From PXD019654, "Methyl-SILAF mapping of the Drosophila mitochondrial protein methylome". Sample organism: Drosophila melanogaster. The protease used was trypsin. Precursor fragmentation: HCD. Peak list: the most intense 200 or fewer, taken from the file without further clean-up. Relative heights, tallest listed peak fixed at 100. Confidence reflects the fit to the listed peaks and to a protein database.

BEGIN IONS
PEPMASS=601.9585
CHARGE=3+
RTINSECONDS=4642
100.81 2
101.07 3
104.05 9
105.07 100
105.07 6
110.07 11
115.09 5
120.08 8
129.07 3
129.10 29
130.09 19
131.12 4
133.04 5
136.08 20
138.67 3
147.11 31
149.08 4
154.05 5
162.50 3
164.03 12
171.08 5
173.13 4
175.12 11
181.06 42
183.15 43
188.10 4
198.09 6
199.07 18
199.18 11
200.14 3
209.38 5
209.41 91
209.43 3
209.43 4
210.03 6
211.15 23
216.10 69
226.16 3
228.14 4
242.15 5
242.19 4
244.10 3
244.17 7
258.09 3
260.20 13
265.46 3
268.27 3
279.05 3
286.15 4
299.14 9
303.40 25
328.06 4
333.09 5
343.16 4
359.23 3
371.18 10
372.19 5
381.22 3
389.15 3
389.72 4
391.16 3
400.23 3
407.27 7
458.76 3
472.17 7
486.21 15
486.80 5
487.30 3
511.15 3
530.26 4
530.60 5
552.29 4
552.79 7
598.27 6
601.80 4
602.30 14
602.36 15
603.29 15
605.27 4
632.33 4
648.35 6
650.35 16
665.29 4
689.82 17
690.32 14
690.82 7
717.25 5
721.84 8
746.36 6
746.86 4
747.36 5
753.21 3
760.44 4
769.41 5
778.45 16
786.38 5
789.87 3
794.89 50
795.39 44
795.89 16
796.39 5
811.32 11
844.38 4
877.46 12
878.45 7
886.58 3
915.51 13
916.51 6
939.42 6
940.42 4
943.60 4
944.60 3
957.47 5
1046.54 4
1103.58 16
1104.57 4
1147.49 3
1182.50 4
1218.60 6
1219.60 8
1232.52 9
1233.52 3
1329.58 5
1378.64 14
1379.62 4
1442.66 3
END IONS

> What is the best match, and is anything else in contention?
SQPLC[+57.0215]DGMHKNEFLK (confident)

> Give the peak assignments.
{"147.11": "y(1)", "260.20": "y(2)", "407.27": "y(3)", "650.35": "y(5)", "778.45": "y(6)", "389.72": "y(6) 2+", "915.51": "y(7)", "1046.54": "y(8)", "1103.58": "y(9)", "552.29": "y(9) 2+", "1218.60": "y(10)", "1378.64": "y(11)", "689.82": "y(11) 2+", "746.36": "y(12) 2+", "794.89": "y(13) 2+", "530.26": "y(13) 3+", "216.10": "b(2)", "129.10": "y(1)-H2O", "130.09": "y(1)-NH3", "242.19": "y(2)-H2O", "760.44": "y(6)-H2O", "381.22": "y(6)-NH3 2+", "786.38": "y(13)-NH3 2+", "198.09": "b(2)-H2O", "199.07": "b(2)-NH3", "188.10": "a(2)", "333.09": "internal-C[+57.0215]DG", "371.18": "internal-PLC[+57.0215]", "372.19": "internal-KNE", "391.16": "internal-NEF", "486.21": "internal-PLC[+57.0215]D", "101.07": "imm. Q", "104.05": "imm. M", "110.07": "imm. H", "120.08": "imm. F", "133.04": "imm. C(cam)", "530.60": "y(13) 3+ 13C", "690.32": "y(11) 2+ 13C", "690.82": "y(11) 2+ 13C2", "746.86": "y(12) 2+ 13C", "747.36": "y(12) 2+ 13C2", "795.39": "y(13) 2+ 13C", "795.89": "y(13) 2+ 13C2", "796.39": "y(13) 2+ 13C3", "916.51": "y(7) 13C", "1219.60": "y(10) 13C"}